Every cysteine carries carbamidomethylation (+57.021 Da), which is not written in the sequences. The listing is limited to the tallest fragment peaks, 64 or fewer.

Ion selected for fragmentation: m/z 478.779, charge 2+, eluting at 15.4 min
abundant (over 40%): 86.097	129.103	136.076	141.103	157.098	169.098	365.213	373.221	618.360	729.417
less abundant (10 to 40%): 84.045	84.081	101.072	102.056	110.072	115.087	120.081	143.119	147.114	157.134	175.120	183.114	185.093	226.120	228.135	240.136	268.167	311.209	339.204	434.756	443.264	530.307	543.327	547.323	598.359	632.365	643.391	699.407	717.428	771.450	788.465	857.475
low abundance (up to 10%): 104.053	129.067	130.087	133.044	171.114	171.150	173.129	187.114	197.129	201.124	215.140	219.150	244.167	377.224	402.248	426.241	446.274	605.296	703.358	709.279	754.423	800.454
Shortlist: {"APAVATAISR": "99%"}
Mods: none | Matched intensity: 35% | Order not shown by the fragments: A7-S9
Ion assignments: 86.10 = L/I immonium, 618.36 = y6+, 169.10 = b2+, 141.10 = a2+, 788.47 = y8+, 240.14 = b3+, 175.12 = y1+, 443.26 = y9++, 717.43 = y7+, 547.32 = y5+, 339.20 = b4+, 311.21 = a4+, 268.17 = internal PAV, 446.27 = y4+

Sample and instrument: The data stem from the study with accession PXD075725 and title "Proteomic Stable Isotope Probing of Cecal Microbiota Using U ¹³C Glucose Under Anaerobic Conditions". The sample: organism: mouse cecal microbiota; treatment: 100% U-13C glucose labelling; medium: deoxygenated M9 medium with 0.3 g/L sodium thioglycolate; setting: anaerobic incubation. Cleavage enzyme: trypsin. The measurements used Orbitrap Fusion Lumos as the mass spectrometer and HCD for fragmentation.